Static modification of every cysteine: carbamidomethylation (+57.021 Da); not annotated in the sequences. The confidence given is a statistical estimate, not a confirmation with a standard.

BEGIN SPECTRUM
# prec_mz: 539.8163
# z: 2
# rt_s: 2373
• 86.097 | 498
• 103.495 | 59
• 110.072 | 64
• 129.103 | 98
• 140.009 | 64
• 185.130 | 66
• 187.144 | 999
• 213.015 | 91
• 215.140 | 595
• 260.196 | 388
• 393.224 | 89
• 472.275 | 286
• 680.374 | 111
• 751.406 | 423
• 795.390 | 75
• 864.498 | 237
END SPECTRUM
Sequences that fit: {"TLIAAHPDLK": "confident, 99%"}
Monoisotopic mass: 1077.6182 Da; Matched intensity: 93%; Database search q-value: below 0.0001; Stretches of unproven order: T1-L2, A5-H6, P7-D8, L9-K10
Ion assignments: a2 (187.144); b2 (215.140); immonium L/I (86.097); y7 (751.406); y2 (260.196); y4 (472.275); y8 (864.498); y6 (680.374); y1-H2O (129.103); IAAH internal (393.224); IA internal (185.130); immonium H (110.072)

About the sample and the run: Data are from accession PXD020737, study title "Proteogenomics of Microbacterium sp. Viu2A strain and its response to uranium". Sample origin: Microbacterium sp. Recorded for this sample: strain: Viu2A. Protein digestion was performed with trypsin. Data acquired on Q Exactive HF.